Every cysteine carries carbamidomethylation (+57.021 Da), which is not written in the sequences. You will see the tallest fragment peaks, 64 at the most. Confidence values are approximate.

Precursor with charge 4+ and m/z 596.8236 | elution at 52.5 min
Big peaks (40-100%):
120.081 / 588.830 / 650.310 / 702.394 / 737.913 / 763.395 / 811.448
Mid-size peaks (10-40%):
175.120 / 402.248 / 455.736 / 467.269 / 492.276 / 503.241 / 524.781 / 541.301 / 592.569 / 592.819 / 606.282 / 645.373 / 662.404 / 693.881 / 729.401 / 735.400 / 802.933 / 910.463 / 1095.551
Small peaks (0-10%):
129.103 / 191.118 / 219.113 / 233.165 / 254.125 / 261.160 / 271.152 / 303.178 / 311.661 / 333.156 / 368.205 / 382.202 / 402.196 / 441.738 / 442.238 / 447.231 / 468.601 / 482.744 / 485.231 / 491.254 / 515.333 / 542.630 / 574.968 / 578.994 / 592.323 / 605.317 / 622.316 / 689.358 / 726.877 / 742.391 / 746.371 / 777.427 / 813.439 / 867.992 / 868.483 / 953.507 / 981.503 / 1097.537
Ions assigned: y1 +R (175.12); y2 +Q (303.18); y3 +V (402.25); y4 +L (515.33); y5 +F (662.40); y6 +D (777.43); y7 2+ +R (467.27); y8 2+ +D (524.78); y9 2+ +K (588.83); y10 2+ +L (645.37); y11 2+ +N (702.39); y11 3+ (468.60); y12 2+ +A (737.91); y12 3+ (492.28); y13 2+ +F (811.45); y13 3+ (541.30); y14 2+ +L (867.99); y14 3+ (578.99); b2 +NR (271.15); b3 +M (402.20); b4 +T (503.24); b5 +F (650.31); b6 +L (763.40); b6 2+ (382.20); b7 +F (910.46); b7 2+ (455.74); b8 +A (981.50); b8 2+ (491.25); b9 +N (1095.55); b14 3+ (574.97); y11-NH3 2+ (693.88); y12-NH3 2+ (729.40); y13-NH3 2+ (802.93); b2-NH3 (254.13); b4-H2O (485.23); b6-NH3 (746.37); b8-NH3 2+ (482.74); a5 (622.32); a6 (735.40); a8 (953.51); precursor-H2O 4+ (592.32); precursor-NH3 4+ (592.57); FA-CO internal (191.12); FA internal (219.11); FL-CO internal (233.17); FL internal (261.16); FAN internal (333.16); immonium F (120.08); precursor-NH3 4+ isotope (592.82)
Suggested sequence: NRMTFLFANLKDRDFLVQR 0.99
Modified residues: none | Formula: C107H170N32O28S | Calculated mass: 2383.2583 Da | Explained intensity: 93% | Precursor neutral mass: 2383.265 Da | Order not fixed by the main ion series: N1-R2

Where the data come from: The sample originates from Homo sapiens. The protease here was trypsin. These are HCD spectra.